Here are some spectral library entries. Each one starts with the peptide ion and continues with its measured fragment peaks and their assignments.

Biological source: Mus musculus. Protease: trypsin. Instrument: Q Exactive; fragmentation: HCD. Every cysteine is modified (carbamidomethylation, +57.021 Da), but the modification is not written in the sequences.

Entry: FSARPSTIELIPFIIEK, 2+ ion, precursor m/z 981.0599
135.076 66
135.187 32
136.076 14
147.113 104 y1
173.129 18
199.181 23 internal LI-CO
215.140 20 internal TI
217.134 79 internal PF-CO
227.176 16 internal LI
228.760 15
240.135 41
243.134 28 internal IE
245.129 225 internal PF
258.145 138 y2-H2O
276.156 173 y2
330.218 59
356.219 16 internal IEL
358.213 246 internal IPF
389.240 237 y3
443.303 40
462.246 74 b4
471.297 90 internal LIPF
487.256 14
495.257 48 b9²⁺
502.324 89 y4
537.800 16
542.793 16 b10-H2O²⁺
551.799 183 b10²⁺
572.346 22
594.343 19
600.338 114 internal PFIIE
608.342 130 b11²⁺
649.396 21 y5
656.867 60 b12²⁺
673.862 37
728.433 17 y6-H2O
730.403 77 b13²⁺
746.446 589 y6
772.946 16
784.473 17
786.941 52 b14²⁺
794.925 14
851.466 14
859.531 34 y7
860.476 24
881.457 34
908.012 21 b16²⁺
966.520 14
972.050 59 p-H2O²⁺
972.565 59
989.508 118 b9
1102.592 193 b10
1187.681 207 a11
1197.653 13
1215.676 999 b11
1431.798 24 a13
1459.797 128 b13
1499.872 43 y13
1544.886 60 a14
1572.884 164 b14
1657.972 60 a15
1685.969 132 b15
1815.013 91 b16
1833.014 17
Confidence in the match: secure, 99%

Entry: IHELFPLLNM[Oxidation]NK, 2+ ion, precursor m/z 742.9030
110.072 408 imm(H)
120.081 228 imm(F)
129.103 312 y1-H2O
130.087 141 y1-NH3
136.076 163
147.113 188 y1
159.077 33
166.062 469
173.129 62
185.165 34
187.071 122
201.124 79
215.140 39 internal EL-CO
223.156 146 a2
234.124 274
243.135 86 internal EL
244.165 29
249.124 36
251.151 999 b2
260.198 82
261.156 68 y2
267.109 194 internal HE
294.150 35
300.156 105
358.210 60 internal LFP
359.267 66
362.184 120 b3-H2O
380.194 801 b3
408.190 155 y3
465.280 39 a4
472.350 38
493.277 268 b4
499.265 28
522.234 182 y4
527.262 145 internal HELF
612.353 110 a5
635.321 78 y5
640.347 263 b5
654.364 67 y11-CH4SO²⁺
654.862 75 y11-CH4SO²⁺ M+1
678.345 31
686.358 242 y11²⁺
710.898 114 p-CH4SO²⁺
764.432 32
781.459 259 y7-CH4SO
782.450 107
800.479 29
828.428 63 y7-NH3
845.457 723 y7
847.445 38
911.502 34
928.538 121
929.524 98
992.526 357 y8
997.499 29
1041.605 91 y9-CH4SO
1058.578 146
1105.617 186 y9
1106.604 78
1170.658 206 y10-CH4SO
1187.614 134
1216.626 31
1217.621 65 y10-NH3
1234.652 335 y10
Confidence in the match: secure, 99%

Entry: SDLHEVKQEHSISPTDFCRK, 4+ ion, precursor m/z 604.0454
182.093 437
201.123 313 internal SI
202.082 317
203.067 150 b2
210.026 533
228.097 316
248.070 328
251.150 297 internal LH
278.153 146
288.154 413 a3
305.661 999 y4²⁺
319.107 386
328.114 144
404.139 348
425.215 267 a4
453.209 168 b4
458.269 166
462.225 498 y7²⁺
462.607 282
463.242 333 y3
482.220 142
485.202 158
499.258 152
505.740 427 y8²⁺
525.260 309 y17⁴⁺
525.508 267 y17⁴⁺ M+1
529.920 151
534.613 152
544.776 150
549.274 146
553.527 323 y18⁴⁺
553.777 334 y9-NH3²⁺
554.028 398
582.252 487 b5
586.245 415
587.233 586
588.292 162
594.283 291
594.786 615
595.285 745
599.545 621 p-H2O⁴⁺
599.790 589 p-NH3⁴⁺
600.038 370 p-NH3⁴⁺ M+1
602.291 295 b10²⁺
610.310 470 y4
645.809 144 b11²⁺
681.320 406 b6
689.846 516
693.410 969
700.009 424 y17³⁺
725.341 731 y5
736.857 336 b13-H2O²⁺
738.364 268
745.867 662 b13²⁺
776.357 705
802.418 402
826.385 388 y6
889.438 333
902.428 325 b16²⁺
923.437 368 y7
960.474 546
1006.471 294
1010.468 277 y8
1026.522 365
Confidence in the match: secure, 99%

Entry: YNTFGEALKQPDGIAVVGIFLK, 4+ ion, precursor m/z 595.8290
166.978 34
171.113 69 internal GI
171.149 61
191.119 35
213.088 58 internal PD
221.129 75 internal TF-CO
226.980 29
229.364 32
229.386 115
233.093 54
233.165 69 internal IF-CO
242.187 39 y2-H2O
249.123 48 internal TF
250.119 44 a2
258.108 31 internal GEA
260.198 214 y2
261.088 66 b2-NH3
261.160 41 internal IF
270.108 122 internal PDG
270.182 62 internal AVV
278.114 283 b2
287.136 51
318.181 173 internal GIF
355.200 50
379.164 117 b3
383.193 52 internal PDGI
389.256 33 y3-H2O
407.266 290 y3
408.875 35
420.238 35
454.227 43 internal PDGIA
473.252 36
494.238 37
520.350 60 y4
526.262 41
577.288 59
577.372 994 y5
587.346 38
621.334 35
639.349 74
644.428 37
676.440 999 y6
695.271 48 b6-NH3
702.328 67 b13-H2O²⁺
710.383 68
711.338 60 b13²⁺
711.843 125
758.876 45 b14-H2O²⁺
767.884 50 b14²⁺
775.508 425 y7
794.398 64 b15-H2O²⁺
803.903 53
823.476 106
846.543 393 y8
879.400 71
894.492 47
896.446 62
961.456 36
1152.585 47
1912.209 44
Confidence in the match: secure, 99%

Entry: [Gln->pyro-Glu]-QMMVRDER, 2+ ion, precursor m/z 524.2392
82.702 37
84.045 22 a1
84.082 68
85.011 19
86.097 127
96.898 18
102.056 10 imm(E)
104.054 107 imm(M)
110.072 39
112.088 36 imm(R-NH3)
115.087 16
116.071 23
119.050 19
120.082 35
129.103 65
130.087 23
136.076 298
147.113 39
158.093 28 y1-NH3
167.082 53
175.071 11
175.120 215 y1
193.098 21
203.122 24
217.137 10
233.093 20
242.149 10
266.125 18
269.125 21
286.151 28 y2-H2O
287.136 22 y2-NH3
299.140 37
304.162 999 y2
359.170 10
374.120 66 b3
379.209 20
394.690 25 y6-NH3²⁺
419.191 30 y3
445.196 17
452.226 53
514.287 18
515.236 24 p-H2O²⁺
558.266 82 y4-NH3
629.290 25 b5
645.306 100
647.304 22
657.333 59 y5-NH3
672.329 107
702.819 55
703.321 56
721.358 20
744.318 638 b6
788.373 23 y6-NH3
845.369 28 a7
873.356 47 b7
891.370 29
Confidence in the match: probable, 95%